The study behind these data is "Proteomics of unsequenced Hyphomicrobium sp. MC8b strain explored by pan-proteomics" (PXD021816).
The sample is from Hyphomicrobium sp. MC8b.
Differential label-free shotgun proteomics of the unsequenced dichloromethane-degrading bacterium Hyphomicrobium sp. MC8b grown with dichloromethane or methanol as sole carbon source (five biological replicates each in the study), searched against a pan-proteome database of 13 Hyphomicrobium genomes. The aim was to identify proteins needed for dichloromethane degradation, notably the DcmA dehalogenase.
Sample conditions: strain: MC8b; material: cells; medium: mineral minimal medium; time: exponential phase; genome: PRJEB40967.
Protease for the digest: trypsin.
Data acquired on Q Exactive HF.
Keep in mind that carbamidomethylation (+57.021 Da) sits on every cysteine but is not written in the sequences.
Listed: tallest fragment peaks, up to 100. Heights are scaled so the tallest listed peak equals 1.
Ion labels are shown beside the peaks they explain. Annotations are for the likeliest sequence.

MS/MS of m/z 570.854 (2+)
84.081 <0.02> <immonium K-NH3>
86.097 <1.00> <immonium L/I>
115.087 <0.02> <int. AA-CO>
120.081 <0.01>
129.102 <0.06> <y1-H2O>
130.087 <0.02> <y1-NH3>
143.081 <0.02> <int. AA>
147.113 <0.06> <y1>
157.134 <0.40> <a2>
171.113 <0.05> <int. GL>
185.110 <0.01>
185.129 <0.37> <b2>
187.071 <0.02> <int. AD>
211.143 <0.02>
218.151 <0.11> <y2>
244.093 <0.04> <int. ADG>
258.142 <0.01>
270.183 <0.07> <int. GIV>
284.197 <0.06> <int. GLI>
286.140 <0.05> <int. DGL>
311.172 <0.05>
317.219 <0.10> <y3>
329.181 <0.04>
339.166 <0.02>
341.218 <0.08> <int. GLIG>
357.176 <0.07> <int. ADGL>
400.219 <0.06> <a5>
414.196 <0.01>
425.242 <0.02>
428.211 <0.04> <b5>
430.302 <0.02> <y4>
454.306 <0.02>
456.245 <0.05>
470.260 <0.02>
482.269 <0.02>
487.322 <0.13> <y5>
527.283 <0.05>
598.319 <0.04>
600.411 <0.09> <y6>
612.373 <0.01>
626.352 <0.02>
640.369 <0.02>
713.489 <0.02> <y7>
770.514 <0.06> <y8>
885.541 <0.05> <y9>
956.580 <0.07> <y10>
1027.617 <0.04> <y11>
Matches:
* IAADGLIGIVAK (confidence 0.99)
Modifications: none | Backbone bonds with an ion: 11 of 11 | Stretches of unproven order: none